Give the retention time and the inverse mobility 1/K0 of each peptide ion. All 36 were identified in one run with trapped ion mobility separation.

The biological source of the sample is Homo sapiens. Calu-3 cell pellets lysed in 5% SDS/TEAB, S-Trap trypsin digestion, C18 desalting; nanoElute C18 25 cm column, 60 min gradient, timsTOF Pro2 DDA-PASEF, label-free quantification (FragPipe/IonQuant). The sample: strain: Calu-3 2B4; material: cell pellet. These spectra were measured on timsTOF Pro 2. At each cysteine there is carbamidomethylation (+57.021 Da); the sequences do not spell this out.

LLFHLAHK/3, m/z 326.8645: 19.7 min, 1/K0 0.683
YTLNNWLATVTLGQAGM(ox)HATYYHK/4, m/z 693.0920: 44.1 min, 1/K0 0.953
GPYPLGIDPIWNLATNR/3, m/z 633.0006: 52.0 min, 1/K0 0.898
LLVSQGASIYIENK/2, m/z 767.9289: 36.9 min, 1/K0 1.047
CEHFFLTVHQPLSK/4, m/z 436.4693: 31.1 min, 1/K0 0.779
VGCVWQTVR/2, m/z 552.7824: 26.7 min, 1/K0 0.876
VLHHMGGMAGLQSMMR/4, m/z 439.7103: 28.9 min, 1/K0 0.819
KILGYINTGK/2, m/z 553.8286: 22.1 min, 1/K0 0.878
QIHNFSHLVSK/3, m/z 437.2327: 15.7 min, 1/K0 0.750
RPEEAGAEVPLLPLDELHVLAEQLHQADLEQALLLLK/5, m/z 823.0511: 57.8 min, 1/K0 0.968
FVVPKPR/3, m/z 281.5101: 18.1 min, 1/K0 0.672
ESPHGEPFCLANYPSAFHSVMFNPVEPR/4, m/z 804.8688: 46.2 min, 1/K0 1.034
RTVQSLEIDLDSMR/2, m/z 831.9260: 36.8 min, 1/K0 1.097
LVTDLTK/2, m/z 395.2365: 20.1 min, 1/K0 0.753
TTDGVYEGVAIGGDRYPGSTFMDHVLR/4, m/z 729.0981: 43.1 min, 1/K0 1.005
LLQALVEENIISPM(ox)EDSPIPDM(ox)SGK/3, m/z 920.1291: 57.3 min, 1/K0 1.108
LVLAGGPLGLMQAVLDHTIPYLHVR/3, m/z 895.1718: 58.3 min, 1/K0 1.114
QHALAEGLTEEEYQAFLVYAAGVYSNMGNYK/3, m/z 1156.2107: 54.4 min, 1/K0 1.290
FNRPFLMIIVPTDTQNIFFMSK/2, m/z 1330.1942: 54.1 min, 1/K0 1.392
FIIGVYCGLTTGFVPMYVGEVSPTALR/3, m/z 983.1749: 55.7 min, 1/K0 1.174
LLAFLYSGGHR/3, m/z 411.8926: 34.8 min, 1/K0 0.751
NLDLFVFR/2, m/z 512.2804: 47.0 min, 1/K0 0.852
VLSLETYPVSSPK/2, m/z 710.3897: 36.0 min, 1/K0 1.022
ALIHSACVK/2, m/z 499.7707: 12.7 min, 1/K0 0.856
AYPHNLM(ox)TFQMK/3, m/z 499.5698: 26.7 min, 1/K0 0.774
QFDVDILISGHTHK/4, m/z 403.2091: 35.8 min, 1/K0 0.719
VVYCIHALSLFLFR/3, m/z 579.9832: 50.7 min, 1/K0 0.873
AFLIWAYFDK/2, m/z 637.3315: 52.0 min, 1/K0 0.956
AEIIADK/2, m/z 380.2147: 12.8 min, 1/K0 0.727
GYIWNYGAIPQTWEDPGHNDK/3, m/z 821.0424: 43.6 min, 1/K0 0.925
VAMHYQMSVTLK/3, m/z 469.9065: 29.5 min, 1/K0 0.793
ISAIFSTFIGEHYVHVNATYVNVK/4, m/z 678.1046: 44.7 min, 1/K0 1.006
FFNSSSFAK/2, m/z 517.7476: 27.2 min, 1/K0 0.852
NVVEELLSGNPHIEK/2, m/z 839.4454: 40.6 min, 1/K0 1.125
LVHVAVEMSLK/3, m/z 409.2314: 31.5 min, 1/K0 0.764
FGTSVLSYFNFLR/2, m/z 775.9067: 53.7 min, 1/K0 1.058